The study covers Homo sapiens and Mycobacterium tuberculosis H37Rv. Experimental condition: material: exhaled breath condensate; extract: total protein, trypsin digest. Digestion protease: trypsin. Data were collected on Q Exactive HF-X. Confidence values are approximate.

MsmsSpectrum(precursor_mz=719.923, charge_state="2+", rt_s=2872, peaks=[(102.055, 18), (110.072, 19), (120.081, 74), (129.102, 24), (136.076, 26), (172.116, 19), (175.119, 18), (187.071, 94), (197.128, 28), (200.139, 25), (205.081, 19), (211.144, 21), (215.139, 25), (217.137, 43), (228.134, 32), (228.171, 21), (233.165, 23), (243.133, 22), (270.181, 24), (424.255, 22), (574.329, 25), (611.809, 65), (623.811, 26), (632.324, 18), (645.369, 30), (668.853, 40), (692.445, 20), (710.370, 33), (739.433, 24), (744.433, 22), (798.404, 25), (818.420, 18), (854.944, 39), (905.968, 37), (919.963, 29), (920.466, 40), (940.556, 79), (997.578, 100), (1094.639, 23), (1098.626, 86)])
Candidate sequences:
1) VGLATGPVVAGVVGSR [0.99]
Formula: C63H111N19O19 | Matched intensity: 34% | Bonds covered: 8 of 15 | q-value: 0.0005 | Taxon: Mycobacterium tuberculosis | Neutral mass: 1437.831 Da | Residues whose order the peaks leave open: V1-L3, P7-V8, G11-S15
Ions assigned: {"y1": 175.12, "y6": 574.33, "y7": 645.37, "y8": 744.43, "y10": 940.56, "y11": 997.58, "y12": 1098.63, "b3": 270.18, "b5-H2O": 424.26, "a2": 129.10, "int. VAG": 228.13}